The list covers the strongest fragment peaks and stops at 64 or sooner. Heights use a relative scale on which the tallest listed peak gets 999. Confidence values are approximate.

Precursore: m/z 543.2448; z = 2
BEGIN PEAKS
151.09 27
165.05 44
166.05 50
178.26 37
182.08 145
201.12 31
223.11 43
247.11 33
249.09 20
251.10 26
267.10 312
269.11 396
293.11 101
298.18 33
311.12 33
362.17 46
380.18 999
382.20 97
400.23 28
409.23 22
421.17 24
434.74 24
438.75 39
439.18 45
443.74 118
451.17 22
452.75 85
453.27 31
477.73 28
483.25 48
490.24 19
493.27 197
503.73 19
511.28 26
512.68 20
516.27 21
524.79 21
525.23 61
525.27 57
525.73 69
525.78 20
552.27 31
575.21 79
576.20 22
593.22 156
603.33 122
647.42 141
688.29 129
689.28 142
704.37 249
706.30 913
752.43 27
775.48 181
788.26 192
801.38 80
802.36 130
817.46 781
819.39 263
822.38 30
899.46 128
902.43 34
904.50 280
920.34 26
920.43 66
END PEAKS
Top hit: EYDNAIITM[+15.9949] (prob. 0.99)
Elemental formula: C46H72N10O18S
Theoretical neutral mass: 1084.4747 Da
Share of listed intensity explained: 48%
Bond coverage: 5 of 8
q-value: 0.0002
Organism: Homo sapiens
Neutral mass: 1084.475 Da
Annotated peaks: 166.05: y1+ | 249.09: y2-H2O+ | 267.10: y2+ | 293.11: b2+ | 362.17: y3-H2O+ | 380.18: y3+ | 493.27: y4+ | 575.21: b5-H2O+ | 593.22: b5+ | 688.29: b6-H2O+ | 689.28: b6-NH3+ | 706.30: b6+ | 801.38: b7-H2O+ | 802.36: b7-NH3+ | 819.39: b7+ | 902.43: b8-H2O+ | 920.43: b8+
Probable second peptide in the scan: SVM[+15.9949]RLTISY (2+), giving 182.08: y1+ | 269.11: y2+ | 382.20: y3+ | 483.25: y4+ | 490.24: b4+ | 603.33: b5+ | 704.37: b6+ | 752.43: y6+ | 817.46: b7+ | 899.46: y7+

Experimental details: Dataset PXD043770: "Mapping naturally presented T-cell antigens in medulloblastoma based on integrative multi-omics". The sample originates from Homo sapiens. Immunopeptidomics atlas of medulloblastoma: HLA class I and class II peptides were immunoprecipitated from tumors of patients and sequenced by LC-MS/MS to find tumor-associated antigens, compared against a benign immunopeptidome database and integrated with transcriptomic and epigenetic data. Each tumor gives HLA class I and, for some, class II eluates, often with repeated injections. Sample details: material: brain tumor tissue; clinical group: medulloblastoma; extract: HLA class I immunoprecipitation (W6/32). No enzymatic digestion preceded the measurement of these peptides. The fragmentation method was CID, and the measurements were made on Orbitrap Fusion Lumos.